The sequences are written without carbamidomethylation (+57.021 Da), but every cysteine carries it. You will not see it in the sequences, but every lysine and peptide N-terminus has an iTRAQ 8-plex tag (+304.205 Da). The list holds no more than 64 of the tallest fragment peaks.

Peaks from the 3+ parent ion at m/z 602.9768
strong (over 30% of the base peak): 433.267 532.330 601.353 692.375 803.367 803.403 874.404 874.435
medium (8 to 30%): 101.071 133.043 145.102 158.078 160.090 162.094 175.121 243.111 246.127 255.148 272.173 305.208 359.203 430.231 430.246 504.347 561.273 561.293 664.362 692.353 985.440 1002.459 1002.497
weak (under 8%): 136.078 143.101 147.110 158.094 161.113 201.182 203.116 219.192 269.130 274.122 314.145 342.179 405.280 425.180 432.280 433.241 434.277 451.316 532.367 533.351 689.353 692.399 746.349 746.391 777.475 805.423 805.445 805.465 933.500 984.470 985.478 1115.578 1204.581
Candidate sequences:
  QVCIQAGGQMASPR (prob. 99%)
Modifications: only the fixed ones | Precursor error: -5.4 ppm | Stretches of unproven order: none
Fragment annotation: b1 (433.267), b2 (532.330), b3 (692.375), y8 (803.367), y9 (874.435), imm(C(cam)) (133.043), y2-NH3 (255.148), y1 (175.121), y2 (272.173), y4 (430.246), a2 (504.347), int. CI-CO (246.127), y3 (359.203), a3 (664.362), y10-NH3 (985.440), y5 (561.273), int. GGQ (243.111), y10 (1002.497), imm(Q) (101.071), int. QAGG (314.145), y7 (746.349), b4 (805.445), y11 (1115.578), y3-NH3 (342.179), b5 (933.500), a1 (405.280), int. CI (274.122), y10-H2O isotope (985.478), y10-H2O (984.470), y1-NH3 (158.094), y6 (689.353)

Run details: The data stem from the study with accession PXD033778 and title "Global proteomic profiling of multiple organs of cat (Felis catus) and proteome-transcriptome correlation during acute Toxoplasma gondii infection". Species: Felis catus. Conditions of this sample: time: 7 days post-infection. Proteins were digested with trypsin. Source instrument: TripleTOF 5600.